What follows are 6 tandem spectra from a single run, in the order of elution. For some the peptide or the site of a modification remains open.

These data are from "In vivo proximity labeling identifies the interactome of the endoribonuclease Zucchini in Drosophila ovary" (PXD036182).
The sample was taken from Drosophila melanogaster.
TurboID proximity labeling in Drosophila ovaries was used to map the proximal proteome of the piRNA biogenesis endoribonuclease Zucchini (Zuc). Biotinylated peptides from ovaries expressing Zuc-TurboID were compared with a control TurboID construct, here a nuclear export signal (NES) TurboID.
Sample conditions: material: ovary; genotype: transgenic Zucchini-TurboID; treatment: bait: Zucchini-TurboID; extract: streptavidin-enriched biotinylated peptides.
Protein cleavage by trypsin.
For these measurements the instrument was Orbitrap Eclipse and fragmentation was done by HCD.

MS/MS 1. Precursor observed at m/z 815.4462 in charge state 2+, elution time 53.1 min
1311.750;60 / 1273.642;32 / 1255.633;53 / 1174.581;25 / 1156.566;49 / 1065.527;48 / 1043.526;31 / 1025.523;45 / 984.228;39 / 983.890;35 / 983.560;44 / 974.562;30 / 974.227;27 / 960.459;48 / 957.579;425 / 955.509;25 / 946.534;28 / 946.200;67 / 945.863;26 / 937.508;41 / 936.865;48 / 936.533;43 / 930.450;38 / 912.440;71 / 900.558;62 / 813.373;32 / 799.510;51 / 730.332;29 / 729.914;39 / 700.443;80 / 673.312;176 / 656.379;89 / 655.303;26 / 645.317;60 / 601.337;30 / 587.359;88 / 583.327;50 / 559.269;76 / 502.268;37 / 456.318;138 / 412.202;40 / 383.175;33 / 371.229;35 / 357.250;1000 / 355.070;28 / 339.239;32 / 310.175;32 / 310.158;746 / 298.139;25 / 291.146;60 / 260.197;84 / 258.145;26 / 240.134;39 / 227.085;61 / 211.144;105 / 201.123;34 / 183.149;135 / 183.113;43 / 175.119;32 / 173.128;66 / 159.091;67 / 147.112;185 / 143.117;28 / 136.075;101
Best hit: GGGFK[Biotin]GTVIMVPLK [good]
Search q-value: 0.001; Taxon: Drosophila melanogaster; Observed mass: 1628.878 Da
Ions assigned: 147.112 (y(1)), 260.197 (y(2)), 357.250 (y(3)), 456.318 (y(4)), 587.359 (y(5)), 700.443 (y(6)), 799.510 (y(7)), 900.558 (y(8)), 957.579 (y(9)), 1311.750 (y(10)), 656.379 (y(10)++), 729.914 (y(11)++), 673.312 (b(5)), 730.332 (b(6)), 930.450 (b(8)), 1043.526 (b(9)), 1174.581 (b(10)), 1273.642 (b(11)), 339.239 (y(3)-H2O), 655.303 (b(5)-H2O), 813.373 (b(7)-H2O), 912.440 (b(8)-H2O), 1025.523 (b(9)-H2O), 1156.566 (b(10)-H2O), 1255.633 (b(11)-H2O), 645.317 (a(5)), 173.128 (internal-TV-CO), 183.113 (internal-TV-H2O), 183.149 (internal-PL-CO), 201.123 (internal-TV), 211.144 (internal-PL), 240.134 (internal-GTV-H2O), 258.145 (internal-GTV), 371.229 (internal-GTVI), 412.202 (internal-K[Biotin]G), 559.269 (internal-GFK[Biotin])

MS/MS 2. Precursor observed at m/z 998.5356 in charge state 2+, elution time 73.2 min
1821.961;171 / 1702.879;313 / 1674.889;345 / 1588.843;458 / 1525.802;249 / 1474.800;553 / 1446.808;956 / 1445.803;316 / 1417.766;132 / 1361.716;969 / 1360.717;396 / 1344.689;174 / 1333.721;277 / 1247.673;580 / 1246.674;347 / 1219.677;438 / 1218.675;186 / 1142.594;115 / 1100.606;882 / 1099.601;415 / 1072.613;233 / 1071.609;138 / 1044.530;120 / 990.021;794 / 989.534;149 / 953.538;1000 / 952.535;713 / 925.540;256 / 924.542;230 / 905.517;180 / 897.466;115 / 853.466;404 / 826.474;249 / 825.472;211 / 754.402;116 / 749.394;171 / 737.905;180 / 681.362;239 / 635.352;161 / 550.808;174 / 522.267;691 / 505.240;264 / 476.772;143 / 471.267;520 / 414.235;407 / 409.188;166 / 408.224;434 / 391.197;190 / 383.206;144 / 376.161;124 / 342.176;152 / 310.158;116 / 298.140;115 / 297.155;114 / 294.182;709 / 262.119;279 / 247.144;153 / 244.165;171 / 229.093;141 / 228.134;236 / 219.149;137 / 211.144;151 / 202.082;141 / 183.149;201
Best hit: NSLRPWVVFFNINNFK via the M+1 peak [firm]
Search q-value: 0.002; Observed mass: 1995.057 Da (M+1 peak)
Ions assigned: 294.182 (y(2)), 408.224 (y(3)), 522.267 (y(4)), 635.352 (y(5)), 749.394 (y(6)), 1142.594 (y(9)), 202.082 (b(2)), 471.267 (b(4)), 754.402 (b(6)), 853.466 (b(7)), 952.535 (b(8)), 476.772 (b(8)++), 1099.601 (b(9)), 1246.674 (b(10)), 1360.717 (b(11)), 391.197 (y(3)-NH3), 505.240 (y(4)-NH3), 297.155 (b(3)-H2O), 298.140 (b(3)-NH3), 825.472 (a(7)), 924.542 (a(8)), 1071.609 (a(9)), 1218.675 (a(10)), 342.176 (internal-NIN), 376.161 (internal-NNF), 383.206 (internal-PWV), 409.188 (internal-FFN), 826.474 (a(7) isotope), 925.540 (a(8) isotope), 953.538 (b(8) isotope), 1072.613 (a(9) isotope), 1100.606 (b(9) isotope), 1219.677 (a(10) isotope), 1247.673 (b(10) isotope), 1361.716 (b(11) isotope)

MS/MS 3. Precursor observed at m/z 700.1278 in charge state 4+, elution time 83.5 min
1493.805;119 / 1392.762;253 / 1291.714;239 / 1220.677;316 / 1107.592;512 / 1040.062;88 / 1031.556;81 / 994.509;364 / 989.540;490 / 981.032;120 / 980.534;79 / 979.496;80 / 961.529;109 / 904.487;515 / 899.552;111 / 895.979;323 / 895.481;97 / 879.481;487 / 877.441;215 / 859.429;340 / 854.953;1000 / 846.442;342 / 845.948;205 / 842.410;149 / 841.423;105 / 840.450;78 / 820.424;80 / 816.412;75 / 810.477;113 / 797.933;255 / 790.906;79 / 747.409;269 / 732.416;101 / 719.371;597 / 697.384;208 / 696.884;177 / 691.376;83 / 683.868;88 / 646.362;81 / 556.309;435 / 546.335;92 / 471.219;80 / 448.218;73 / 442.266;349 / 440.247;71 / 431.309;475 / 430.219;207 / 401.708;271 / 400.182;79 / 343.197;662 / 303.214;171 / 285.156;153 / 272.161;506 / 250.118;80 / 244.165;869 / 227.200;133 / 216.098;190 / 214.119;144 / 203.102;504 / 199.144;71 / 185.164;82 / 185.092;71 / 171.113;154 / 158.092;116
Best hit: [Carbamidomethyl]-TIAVNYTGLVNTTTAILDFWDKRK [fair]
Observed mass: 2796.482 Da
Ions assigned: 303.214 (y(2)), 431.309 (y(3)), 546.335 (y(4)), 732.416 (y(5)), 879.481 (y(6)), 440.247 (y(6)++), 994.509 (y(7)), 1107.592 (y(8)), 1220.677 (y(9)), 1291.714 (y(10)), 646.362 (y(10)++), 1392.762 (y(11)), 696.884 (y(11)++), 1493.805 (y(12)), 747.409 (y(12)++), 797.933 (y(13)++), 854.953 (y(14)++), 904.487 (y(15)++), 989.540 (y(17)++), 1040.062 (y(18)++), 272.161 (b(2)), 343.197 (b(3)), 442.266 (b(4)), 556.309 (b(5)), 719.371 (b(6)), 820.424 (b(7)), 877.441 (b(8)), 845.948 (y(14)-H2O++), 846.442 (y(14)-NH3++), 895.481 (y(15)-H2O++), 895.979 (y(15)-NH3++), 980.534 (y(17)-H2O++), 981.032 (y(17)-NH3++), 1031.556 (y(18)-NH3++), 859.429 (b(8)-H2O), 244.165 (a(2)), 691.376 (a(6)), 171.113 (internal-AV), 185.092 (internal-TT-H2O), 203.102 (internal-TT), 214.119 (internal-VN), 216.098 (internal-NT), 285.156 (internal-AVN), 448.218 (internal-AVNY), 697.384 (y(11)++ isotope)

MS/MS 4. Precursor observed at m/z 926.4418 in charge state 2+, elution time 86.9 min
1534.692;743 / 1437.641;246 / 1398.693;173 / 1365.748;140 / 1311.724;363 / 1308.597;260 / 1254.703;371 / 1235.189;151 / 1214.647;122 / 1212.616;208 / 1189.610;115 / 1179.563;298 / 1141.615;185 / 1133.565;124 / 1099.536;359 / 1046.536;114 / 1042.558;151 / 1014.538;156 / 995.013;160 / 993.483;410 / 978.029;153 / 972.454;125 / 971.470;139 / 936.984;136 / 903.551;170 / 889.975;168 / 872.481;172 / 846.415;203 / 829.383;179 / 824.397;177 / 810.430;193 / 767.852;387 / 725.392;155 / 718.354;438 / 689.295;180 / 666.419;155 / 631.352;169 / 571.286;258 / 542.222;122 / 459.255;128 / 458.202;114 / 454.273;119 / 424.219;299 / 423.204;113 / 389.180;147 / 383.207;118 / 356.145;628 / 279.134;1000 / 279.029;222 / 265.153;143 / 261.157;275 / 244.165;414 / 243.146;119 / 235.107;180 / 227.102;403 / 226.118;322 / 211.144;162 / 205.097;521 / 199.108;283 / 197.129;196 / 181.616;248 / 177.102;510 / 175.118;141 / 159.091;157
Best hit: GFLPEEWFQFFYNK [firm]
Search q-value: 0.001; Taxon: Drosophila melanogaster; Observed mass: 1850.869 Da; Termini: one end was not made by the enzyme
Ions assigned: 261.157 (y(2)), 424.219 (y(3)), 571.286 (y(4)), 718.354 (y(5)), 846.415 (y(6)), 993.483 (y(7)), 1179.563 (y(8)), 1308.597 (y(9)), 1437.641 (y(10)), 1534.692 (y(11)), 767.852 (y(11)++), 824.397 (y(12)++), 205.097 (b(2)), 243.146 (y(2)-H2O), 829.383 (y(6)-NH3), 177.102 (a(2)), 356.145 (internal-PEE), 423.204 (internal-FQF), 542.222 (internal-PEEW), 689.295 (internal-PEEWF), 159.091 (imm(W))

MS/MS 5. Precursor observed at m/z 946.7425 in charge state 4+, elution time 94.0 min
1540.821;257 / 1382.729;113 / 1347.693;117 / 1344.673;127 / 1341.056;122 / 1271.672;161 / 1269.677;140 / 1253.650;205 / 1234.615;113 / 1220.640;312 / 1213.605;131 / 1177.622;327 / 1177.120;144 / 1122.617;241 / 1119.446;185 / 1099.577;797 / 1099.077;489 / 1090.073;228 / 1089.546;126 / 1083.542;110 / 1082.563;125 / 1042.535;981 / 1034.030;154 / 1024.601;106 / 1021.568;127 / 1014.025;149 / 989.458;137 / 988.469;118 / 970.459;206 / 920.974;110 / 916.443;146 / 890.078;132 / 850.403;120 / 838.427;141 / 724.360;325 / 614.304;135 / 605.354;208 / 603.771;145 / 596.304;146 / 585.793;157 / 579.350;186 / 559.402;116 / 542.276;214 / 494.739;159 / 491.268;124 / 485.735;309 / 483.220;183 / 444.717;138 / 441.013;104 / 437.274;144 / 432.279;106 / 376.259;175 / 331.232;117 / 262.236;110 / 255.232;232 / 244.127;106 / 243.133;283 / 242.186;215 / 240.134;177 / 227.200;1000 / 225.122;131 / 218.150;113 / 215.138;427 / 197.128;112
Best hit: EIPAANELQYTLSGVIGTTDGIASKMTTNNIFTIAK via the M+1 peak [good] or EIPAANELQ[Deamidated]YTLSGVIGTTDGIASKMTTNNIFTIAK [speculative]
A deamidated peptide is hard to tell from a heavier isotope of the unmodified one.
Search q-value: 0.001; Taxon: Drosophila melanogaster; Observed mass: 3782.941 Da (M+1 peak)
Ions assigned (first sequence): 218.150 (y(2)), 331.232 (y(3)), 432.279 (y(4)), 579.350 (y(5)), 1021.568 (y(9)), 1122.617 (y(10)), 1253.650 (y(11)), 1014.025 (y(19)++), 1042.535 (y(20)++), 1099.077 (y(21)++), 1177.120 (y(23)++), 1220.640 (y(24)++), 243.133 (b(2)), 596.304 (b(6)), 838.427 (b(8)), 1034.030 (y(20)-NH3++), 1090.073 (y(21)-H2O++), 225.122 (b(2)-H2O), 215.138 (a(2)), 240.134 (internal-PAA), 244.127 (internal-SGV), 483.220 (internal-PAANE), 1099.577 (y(21)++ isotope), 1177.622 (y(23)++ isotope)

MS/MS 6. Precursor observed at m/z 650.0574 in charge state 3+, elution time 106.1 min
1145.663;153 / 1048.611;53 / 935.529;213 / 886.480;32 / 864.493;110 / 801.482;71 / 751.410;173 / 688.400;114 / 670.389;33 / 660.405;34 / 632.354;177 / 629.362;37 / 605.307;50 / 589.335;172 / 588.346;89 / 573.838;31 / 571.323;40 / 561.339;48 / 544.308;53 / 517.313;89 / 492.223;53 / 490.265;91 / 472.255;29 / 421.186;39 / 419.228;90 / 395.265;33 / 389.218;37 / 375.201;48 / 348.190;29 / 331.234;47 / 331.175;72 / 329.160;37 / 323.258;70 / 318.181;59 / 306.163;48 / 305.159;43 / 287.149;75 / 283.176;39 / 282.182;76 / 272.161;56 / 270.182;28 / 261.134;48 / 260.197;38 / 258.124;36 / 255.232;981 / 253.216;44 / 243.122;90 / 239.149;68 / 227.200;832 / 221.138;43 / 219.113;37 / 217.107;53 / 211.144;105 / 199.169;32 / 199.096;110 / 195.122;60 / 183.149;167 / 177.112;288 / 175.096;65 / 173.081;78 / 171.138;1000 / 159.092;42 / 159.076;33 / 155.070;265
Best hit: TGLFAVVLPIALYAWALK via the M+2 peak [firm]
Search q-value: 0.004; Taxon: Drosophila melanogaster; Observed mass: 1947.150 Da (M+2 peak)
Ions assigned: 260.197 (y(2)), 331.234 (y(3)), 517.313 (y(4)), 588.346 (y(5)), 751.410 (y(6)), 864.493 (y(7)), 935.529 (y(8)), 1048.611 (y(9)), 1145.663 (y(10)), 159.076 (b(2)), 272.161 (b(3)), 419.228 (b(4)), 490.265 (b(5)), 589.335 (b(6)), 688.400 (b(7)), 801.482 (b(8)), 472.255 (b(5)-H2O), 571.323 (b(6)-H2O), 670.389 (b(7)-H2O), 561.339 (a(6)), 660.405 (a(7)), 270.182 (internal-AVV), 282.182 (internal-PIA), 318.181 (internal-GLF), 329.160 (internal-AWA), 348.190 (internal-ALY), 389.218 (internal-GLFA), 395.265 (internal-LPIA), 421.186 (internal-YAW), 492.223 (internal-YAWA), 629.362 (internal-PIALYA), 159.092 (imm(W))